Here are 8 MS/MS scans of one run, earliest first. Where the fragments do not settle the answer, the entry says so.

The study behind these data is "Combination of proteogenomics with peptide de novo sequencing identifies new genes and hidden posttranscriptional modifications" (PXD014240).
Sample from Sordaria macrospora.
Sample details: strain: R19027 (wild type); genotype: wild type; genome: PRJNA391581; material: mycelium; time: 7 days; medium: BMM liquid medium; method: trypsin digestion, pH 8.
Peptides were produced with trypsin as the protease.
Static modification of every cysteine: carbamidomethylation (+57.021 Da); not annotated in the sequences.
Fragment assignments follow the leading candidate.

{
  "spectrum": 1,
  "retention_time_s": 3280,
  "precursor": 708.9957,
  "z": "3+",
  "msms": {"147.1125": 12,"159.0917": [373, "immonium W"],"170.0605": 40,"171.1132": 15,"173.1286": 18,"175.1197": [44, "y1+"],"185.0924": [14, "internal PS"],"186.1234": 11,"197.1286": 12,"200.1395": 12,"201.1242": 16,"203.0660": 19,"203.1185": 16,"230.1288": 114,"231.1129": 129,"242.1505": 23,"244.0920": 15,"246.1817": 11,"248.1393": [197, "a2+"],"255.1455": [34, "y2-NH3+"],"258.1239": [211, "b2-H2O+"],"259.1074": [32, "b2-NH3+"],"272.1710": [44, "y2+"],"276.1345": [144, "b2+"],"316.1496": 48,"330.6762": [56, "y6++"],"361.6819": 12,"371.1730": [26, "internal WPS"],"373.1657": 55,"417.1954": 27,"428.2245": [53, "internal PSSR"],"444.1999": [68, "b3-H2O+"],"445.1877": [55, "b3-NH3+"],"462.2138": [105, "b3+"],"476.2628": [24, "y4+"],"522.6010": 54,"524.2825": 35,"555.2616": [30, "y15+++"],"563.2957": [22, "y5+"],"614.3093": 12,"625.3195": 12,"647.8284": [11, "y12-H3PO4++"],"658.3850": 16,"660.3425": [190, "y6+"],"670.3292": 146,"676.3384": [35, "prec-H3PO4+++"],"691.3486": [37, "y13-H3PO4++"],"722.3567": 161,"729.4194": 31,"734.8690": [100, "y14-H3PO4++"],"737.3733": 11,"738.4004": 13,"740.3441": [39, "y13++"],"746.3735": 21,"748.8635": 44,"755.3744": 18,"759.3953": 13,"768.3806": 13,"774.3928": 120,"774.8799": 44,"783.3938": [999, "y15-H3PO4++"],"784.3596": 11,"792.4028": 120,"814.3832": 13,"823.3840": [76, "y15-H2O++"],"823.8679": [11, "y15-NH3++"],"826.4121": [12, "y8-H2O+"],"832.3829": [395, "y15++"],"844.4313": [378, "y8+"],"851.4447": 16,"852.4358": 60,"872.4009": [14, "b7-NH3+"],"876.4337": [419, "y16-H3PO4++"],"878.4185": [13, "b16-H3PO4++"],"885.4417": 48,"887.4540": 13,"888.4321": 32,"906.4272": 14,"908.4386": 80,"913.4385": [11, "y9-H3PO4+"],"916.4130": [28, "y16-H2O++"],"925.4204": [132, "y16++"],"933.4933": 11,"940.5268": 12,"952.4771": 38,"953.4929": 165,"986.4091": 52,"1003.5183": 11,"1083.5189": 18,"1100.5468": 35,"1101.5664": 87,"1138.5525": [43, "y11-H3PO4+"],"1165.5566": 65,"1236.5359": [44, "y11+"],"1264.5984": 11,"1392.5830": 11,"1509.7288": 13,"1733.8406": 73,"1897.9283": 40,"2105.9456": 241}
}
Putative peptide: QFWPSSRPQS[Phospho]PSPSGFPR, high, 98%
Chemical formula: C93H134N27O29P
Theoretical neutral mass: 2123.9578 Da
Precursor error: +3.5 ppm
Neutral mass: 2123.965 Da

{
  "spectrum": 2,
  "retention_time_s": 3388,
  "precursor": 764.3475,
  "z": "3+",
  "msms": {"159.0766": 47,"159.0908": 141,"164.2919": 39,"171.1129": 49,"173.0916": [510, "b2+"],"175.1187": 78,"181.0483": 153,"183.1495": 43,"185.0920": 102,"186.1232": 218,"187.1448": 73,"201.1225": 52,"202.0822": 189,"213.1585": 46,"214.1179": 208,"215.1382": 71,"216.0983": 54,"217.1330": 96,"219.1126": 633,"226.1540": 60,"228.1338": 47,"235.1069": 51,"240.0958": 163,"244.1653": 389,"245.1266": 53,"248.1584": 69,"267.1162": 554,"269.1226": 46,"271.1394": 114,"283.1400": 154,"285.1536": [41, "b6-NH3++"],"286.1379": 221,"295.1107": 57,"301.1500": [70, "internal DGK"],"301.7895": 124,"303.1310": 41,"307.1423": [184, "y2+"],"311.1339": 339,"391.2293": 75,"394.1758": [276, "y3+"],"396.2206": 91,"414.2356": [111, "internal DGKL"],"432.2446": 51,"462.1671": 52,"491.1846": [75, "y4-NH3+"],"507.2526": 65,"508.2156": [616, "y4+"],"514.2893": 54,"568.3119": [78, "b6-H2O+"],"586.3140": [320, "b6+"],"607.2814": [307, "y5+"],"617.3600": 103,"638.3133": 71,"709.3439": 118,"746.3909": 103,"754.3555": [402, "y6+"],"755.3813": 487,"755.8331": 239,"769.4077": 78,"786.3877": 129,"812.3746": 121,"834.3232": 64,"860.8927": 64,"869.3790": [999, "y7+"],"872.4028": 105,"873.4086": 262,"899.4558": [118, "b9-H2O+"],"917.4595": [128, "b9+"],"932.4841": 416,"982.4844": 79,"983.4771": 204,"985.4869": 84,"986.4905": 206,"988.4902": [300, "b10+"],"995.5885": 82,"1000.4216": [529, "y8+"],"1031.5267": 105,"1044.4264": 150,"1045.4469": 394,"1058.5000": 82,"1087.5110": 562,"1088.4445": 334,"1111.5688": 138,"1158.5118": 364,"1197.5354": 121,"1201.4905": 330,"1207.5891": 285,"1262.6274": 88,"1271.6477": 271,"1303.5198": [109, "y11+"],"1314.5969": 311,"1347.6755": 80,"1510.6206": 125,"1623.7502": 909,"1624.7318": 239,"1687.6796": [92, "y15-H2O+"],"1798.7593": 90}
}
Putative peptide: TADGKLPFSATN[Deamidated]SMDFVNSCK, medium, 80% / TADGKLPFSATNSMDFVNSCK isolated at M+1, very low, 5%
A deamidated peptide is hard to tell from a heavier isotope of the unmodified one.
Neutral mass: 2290.021 Da

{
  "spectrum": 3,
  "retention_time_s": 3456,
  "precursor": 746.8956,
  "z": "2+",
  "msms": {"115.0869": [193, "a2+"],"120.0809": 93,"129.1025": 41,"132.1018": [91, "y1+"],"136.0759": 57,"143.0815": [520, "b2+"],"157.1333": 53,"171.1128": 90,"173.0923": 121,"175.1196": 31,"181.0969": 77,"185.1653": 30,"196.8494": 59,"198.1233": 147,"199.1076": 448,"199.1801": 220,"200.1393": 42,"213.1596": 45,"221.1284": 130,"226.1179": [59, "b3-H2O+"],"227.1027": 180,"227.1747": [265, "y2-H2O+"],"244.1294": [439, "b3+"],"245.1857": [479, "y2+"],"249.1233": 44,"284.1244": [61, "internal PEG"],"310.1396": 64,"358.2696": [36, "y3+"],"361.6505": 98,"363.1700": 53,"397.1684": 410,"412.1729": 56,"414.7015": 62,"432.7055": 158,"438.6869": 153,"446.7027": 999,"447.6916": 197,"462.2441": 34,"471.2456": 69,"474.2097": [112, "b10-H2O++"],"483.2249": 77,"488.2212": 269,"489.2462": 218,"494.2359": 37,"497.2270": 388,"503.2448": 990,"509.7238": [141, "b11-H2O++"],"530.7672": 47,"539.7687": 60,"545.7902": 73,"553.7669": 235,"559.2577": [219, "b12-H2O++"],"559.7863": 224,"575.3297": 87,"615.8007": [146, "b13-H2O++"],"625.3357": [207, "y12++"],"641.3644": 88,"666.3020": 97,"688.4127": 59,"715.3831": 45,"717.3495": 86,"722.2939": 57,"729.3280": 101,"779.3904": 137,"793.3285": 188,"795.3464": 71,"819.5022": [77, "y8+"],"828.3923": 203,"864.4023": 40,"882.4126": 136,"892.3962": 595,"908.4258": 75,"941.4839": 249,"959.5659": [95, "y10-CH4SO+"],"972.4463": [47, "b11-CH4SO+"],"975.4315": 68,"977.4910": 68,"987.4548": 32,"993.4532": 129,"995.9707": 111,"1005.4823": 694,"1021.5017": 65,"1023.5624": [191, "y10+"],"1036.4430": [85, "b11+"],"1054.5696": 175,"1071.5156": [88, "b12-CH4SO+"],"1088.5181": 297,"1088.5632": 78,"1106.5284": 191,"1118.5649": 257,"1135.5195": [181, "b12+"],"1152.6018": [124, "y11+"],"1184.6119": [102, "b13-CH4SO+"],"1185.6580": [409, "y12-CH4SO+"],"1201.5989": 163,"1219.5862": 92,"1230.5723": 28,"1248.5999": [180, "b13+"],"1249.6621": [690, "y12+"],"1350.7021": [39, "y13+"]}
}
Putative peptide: AATPEGM[Oxidation]GPHAVILL, high, 99%
Chemical formula: C66H109N17O20S
Theoretical neutral mass: 1491.7756 Da
Precursor error: +0.7 ppm
Neutral mass: 1491.777 Da
Peptide ends: one end was not made by the enzyme

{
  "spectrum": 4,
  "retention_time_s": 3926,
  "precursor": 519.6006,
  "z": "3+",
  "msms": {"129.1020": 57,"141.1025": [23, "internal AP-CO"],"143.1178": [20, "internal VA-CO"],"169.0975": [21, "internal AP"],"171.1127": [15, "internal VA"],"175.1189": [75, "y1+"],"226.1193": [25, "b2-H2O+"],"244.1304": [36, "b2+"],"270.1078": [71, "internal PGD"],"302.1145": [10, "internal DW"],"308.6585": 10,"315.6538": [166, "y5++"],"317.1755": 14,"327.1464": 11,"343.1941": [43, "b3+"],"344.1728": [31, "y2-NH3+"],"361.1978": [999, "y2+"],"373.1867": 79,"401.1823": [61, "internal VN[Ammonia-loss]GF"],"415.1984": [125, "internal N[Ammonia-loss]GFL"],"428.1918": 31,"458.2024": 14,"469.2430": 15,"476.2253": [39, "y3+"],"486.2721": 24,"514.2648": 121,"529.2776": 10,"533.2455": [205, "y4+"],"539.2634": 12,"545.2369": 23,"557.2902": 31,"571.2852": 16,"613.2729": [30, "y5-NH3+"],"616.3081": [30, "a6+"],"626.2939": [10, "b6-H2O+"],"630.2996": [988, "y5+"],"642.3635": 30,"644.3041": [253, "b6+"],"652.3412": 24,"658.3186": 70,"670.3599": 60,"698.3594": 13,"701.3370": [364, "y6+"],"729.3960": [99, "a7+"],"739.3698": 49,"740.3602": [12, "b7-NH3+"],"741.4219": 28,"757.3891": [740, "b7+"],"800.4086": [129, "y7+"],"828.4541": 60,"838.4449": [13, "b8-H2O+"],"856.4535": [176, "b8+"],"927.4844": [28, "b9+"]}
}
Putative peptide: DKVN[Ammonia-loss]GFLVAPGDWR, low, 55%
Neutral mass: 1555.780 Da

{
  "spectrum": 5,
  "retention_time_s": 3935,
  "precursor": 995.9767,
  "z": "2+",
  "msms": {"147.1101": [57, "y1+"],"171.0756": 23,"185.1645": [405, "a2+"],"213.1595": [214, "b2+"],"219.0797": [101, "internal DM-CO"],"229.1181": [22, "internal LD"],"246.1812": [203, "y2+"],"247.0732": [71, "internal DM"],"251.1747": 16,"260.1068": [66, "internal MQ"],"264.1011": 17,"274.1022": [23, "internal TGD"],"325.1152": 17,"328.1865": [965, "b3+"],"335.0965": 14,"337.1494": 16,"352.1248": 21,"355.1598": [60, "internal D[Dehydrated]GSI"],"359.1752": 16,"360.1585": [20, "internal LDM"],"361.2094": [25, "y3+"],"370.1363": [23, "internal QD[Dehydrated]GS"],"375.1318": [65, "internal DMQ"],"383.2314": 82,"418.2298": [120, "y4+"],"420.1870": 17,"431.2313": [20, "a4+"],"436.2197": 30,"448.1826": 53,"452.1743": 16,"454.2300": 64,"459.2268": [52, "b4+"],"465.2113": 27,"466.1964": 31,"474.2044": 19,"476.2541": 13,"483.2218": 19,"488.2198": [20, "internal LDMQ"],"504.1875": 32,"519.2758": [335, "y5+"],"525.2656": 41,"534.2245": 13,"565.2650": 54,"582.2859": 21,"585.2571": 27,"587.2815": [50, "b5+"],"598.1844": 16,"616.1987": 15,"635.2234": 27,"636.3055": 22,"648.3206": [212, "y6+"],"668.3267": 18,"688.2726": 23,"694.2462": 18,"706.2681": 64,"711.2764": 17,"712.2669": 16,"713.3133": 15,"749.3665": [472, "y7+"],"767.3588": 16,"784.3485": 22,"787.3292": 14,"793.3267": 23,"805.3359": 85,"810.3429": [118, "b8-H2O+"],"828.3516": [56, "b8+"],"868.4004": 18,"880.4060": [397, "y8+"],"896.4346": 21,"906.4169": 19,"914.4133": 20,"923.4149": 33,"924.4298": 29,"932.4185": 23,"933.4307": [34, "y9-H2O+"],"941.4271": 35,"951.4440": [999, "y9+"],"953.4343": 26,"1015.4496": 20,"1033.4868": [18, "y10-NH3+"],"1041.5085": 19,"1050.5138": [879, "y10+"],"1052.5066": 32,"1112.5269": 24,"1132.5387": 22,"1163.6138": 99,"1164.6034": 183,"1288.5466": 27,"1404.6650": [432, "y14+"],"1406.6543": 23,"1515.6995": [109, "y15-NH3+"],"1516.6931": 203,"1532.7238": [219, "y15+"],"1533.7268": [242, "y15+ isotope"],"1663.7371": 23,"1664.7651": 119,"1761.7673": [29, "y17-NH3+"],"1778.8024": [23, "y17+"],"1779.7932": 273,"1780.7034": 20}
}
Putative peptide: VLDMQD[Dehydrated]GSIVAMTETGDVK, medium, 70% / VLDMQDGS[Dehydrated]IVAMTETGDVK, very low, 20%
Too few site-determining ions to place the modification firmly.
Neutral mass: 1989.939 Da

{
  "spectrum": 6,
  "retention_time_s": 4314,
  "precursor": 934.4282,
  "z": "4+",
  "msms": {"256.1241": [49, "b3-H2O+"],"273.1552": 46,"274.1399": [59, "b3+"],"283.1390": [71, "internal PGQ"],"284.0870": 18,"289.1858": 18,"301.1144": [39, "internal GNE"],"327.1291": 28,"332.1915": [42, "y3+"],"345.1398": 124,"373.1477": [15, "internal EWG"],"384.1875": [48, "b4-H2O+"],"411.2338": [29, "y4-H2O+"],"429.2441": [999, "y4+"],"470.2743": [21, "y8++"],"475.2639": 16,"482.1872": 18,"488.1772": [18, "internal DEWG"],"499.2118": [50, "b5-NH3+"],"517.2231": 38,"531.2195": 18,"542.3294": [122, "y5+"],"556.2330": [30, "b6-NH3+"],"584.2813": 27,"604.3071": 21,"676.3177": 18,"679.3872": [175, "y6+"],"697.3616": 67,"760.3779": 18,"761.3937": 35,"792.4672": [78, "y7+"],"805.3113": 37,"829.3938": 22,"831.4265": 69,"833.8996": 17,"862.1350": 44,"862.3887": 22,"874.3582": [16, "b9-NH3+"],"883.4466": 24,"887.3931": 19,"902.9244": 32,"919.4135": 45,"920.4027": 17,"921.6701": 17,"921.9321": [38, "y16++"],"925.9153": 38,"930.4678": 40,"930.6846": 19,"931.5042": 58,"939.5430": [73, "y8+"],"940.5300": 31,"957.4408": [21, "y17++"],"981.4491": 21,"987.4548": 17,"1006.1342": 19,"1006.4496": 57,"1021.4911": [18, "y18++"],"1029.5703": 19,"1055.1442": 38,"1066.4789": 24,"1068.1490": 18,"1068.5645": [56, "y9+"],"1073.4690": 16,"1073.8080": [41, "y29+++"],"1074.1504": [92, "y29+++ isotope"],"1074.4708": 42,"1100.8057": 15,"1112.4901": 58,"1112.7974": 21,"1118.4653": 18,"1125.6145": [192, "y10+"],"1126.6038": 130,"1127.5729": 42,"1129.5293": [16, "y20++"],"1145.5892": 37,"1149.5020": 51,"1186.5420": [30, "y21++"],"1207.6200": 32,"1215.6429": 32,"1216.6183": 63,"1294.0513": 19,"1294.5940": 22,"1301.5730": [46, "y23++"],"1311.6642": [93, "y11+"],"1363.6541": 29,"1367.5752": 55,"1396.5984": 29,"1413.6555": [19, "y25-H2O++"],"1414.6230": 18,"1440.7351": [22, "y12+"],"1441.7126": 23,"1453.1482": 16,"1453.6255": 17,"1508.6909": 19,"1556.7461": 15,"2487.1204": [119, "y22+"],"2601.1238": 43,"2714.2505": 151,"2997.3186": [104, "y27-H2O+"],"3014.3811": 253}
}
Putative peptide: TATQNGFGNELDDNTDKAAN[Deamidated]TDEWGEFLHIPGQK, very low, 35%
Neutral mass: 3733.684 Da

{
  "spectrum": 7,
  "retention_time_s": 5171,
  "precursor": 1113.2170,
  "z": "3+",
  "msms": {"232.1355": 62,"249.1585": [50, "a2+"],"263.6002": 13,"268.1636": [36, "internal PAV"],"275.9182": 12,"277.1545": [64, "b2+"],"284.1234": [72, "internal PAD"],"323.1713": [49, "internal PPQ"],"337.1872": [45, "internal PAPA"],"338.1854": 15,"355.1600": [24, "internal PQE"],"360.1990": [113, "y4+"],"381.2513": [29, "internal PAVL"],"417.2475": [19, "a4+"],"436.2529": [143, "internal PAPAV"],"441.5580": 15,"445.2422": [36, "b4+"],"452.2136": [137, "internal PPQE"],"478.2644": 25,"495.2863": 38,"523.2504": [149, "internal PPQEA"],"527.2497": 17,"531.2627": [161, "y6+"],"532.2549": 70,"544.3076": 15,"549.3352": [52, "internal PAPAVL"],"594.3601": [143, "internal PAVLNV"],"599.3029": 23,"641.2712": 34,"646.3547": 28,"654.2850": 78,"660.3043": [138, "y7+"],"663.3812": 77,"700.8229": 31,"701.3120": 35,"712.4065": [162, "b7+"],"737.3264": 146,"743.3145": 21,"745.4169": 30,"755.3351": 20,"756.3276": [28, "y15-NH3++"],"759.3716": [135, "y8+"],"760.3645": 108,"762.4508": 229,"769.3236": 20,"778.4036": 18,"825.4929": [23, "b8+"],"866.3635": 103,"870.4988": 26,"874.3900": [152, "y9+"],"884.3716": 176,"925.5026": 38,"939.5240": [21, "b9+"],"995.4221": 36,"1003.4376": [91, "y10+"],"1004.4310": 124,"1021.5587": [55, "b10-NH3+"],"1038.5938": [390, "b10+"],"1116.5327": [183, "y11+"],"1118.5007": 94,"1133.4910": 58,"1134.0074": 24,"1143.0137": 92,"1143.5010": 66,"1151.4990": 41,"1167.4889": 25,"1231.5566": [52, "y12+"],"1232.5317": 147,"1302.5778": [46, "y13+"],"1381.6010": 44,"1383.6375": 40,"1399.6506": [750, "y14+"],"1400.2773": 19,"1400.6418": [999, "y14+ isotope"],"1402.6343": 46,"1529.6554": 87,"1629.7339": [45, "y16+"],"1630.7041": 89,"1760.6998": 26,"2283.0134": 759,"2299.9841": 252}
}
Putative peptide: YLPAPAVLNVPPQEAM[Oxidation]TEPADLEDVEGNGAGR isolated at M+1, fairly high, 85%
Chemical formula: C144H226N38O51S
Theoretical neutral mass: 3335.5980 Da
Neutral mass: 3336.629 Da (M+1 peak)

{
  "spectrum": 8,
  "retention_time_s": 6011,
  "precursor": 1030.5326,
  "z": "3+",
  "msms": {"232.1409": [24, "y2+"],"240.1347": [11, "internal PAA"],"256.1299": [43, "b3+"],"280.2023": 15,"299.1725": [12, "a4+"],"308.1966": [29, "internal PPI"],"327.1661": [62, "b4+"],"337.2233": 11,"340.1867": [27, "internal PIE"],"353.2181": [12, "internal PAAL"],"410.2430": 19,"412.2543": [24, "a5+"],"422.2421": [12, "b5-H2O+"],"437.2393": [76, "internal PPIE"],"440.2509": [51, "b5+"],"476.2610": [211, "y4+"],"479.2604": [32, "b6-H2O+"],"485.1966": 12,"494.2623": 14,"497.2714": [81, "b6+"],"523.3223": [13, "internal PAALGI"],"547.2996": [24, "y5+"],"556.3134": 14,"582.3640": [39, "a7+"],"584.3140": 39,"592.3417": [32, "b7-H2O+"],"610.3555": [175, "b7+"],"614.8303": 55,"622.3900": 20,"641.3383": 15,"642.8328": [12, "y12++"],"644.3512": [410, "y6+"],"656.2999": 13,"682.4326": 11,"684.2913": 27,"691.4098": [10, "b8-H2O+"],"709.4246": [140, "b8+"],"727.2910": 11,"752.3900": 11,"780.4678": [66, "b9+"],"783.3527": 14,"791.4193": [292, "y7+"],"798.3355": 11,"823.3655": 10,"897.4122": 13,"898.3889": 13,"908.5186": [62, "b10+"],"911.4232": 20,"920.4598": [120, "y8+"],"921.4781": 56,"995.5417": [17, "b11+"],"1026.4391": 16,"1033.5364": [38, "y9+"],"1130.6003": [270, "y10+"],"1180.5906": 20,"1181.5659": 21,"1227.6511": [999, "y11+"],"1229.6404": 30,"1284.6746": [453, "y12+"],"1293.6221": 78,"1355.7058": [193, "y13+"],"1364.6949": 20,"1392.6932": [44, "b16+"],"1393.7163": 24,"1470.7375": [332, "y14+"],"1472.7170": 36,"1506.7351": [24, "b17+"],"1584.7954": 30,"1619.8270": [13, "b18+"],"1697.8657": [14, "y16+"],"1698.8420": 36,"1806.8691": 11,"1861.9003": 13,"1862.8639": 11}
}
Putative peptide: SPAALGIVAQSSN[Ammonia-loss]GGVNIDAGPPIEFPAPFGR, medium, 70%
Neutral mass: 3088.576 Da